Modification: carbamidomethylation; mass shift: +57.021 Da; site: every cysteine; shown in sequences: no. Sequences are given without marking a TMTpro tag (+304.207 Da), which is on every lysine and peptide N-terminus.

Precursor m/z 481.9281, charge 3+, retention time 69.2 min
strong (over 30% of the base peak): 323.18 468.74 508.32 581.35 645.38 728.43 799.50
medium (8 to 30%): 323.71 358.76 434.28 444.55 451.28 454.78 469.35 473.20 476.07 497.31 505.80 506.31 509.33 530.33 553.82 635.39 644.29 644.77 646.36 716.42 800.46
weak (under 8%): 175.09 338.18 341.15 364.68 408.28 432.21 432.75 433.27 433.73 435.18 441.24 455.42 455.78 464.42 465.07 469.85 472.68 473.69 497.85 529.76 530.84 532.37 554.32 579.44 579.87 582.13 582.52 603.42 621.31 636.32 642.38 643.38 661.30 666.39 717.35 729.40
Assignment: EFFAHGLYR
How sure: confident, 99%
Theoretical neutral mass: 1442.7631 Da | Precursor mass error: -0.5 ppm | Share of listed intensity explained: 72% | Backbone bonds with an ion: 8 of 8 | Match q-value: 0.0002 | Source protein: Cellulosomal protein (KY5_6410c, A0A291QIP1) | Location: 110-118 | Taxon: Streptomyces formicae | Measured neutral mass: 1442.762 Da | Stretches of unproven order: none
Identified fragments: 175.09 (y1), 338.18 (y2), 451.28 (y3), 508.32 (y4), 645.38 (y5), 323.18 (y5(2+)), 716.42 (y6), 358.76 (y6(2+)), 432.21 (y7(2+)), 505.80 (y8(2+)), 434.28 (b1), 581.35 (b2), 728.43 (b3), 799.50 (b4), 468.74 (b5(2+)), 497.31 (b6(2+)), 553.82 (b7(2+)), 635.39 (b8(2+)), 476.07 (precursor-H2O(3+)), 435.18 (b1 13C), 509.33 (y4 13C), 646.36 (y5 13C), 717.35 (y6 13C), 729.40 (b3 13C), 800.46 (b4 13C)

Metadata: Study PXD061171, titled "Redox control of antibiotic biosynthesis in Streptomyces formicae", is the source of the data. In terms of species, the sample is from Streptomyces formicae. Cleaved with trypsin. Spectra were acquired by CID fragmentation; the instrument was Orbitrap Eclipse. Fragment masses are of low resolution, good to about 0.5 m/z.